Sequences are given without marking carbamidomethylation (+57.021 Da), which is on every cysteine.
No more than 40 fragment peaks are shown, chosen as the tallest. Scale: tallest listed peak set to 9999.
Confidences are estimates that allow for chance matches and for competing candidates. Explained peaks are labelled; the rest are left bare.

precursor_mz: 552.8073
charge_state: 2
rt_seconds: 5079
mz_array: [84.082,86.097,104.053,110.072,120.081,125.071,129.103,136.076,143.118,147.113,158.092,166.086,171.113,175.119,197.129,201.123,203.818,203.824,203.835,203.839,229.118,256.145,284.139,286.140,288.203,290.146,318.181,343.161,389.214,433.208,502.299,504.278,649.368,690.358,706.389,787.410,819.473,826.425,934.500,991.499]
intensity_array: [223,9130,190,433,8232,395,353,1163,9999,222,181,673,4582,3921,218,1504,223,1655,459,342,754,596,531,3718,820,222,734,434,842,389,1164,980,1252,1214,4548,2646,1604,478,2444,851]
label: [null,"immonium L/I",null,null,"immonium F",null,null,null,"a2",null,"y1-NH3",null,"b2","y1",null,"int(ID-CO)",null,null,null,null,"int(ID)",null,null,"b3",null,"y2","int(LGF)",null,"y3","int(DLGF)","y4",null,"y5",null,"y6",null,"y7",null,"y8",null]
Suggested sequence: GIDLGFIVDR
How sure: 0.99
Competing matches: -
PTMs: none
Formula: C50H81N13O15
Calculated monoisotopic mass: 1103.5975 Da
Precursor error: +2.3 ppm
Matched intensity: 79%
Bond coverage: 8 of 9
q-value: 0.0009
Measured neutral mass: 1103.600 Da
Residues the ladder does not order: G1-I2

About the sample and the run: The digesting enzyme was trypsin. The instrument in this experiment was Q Exactive.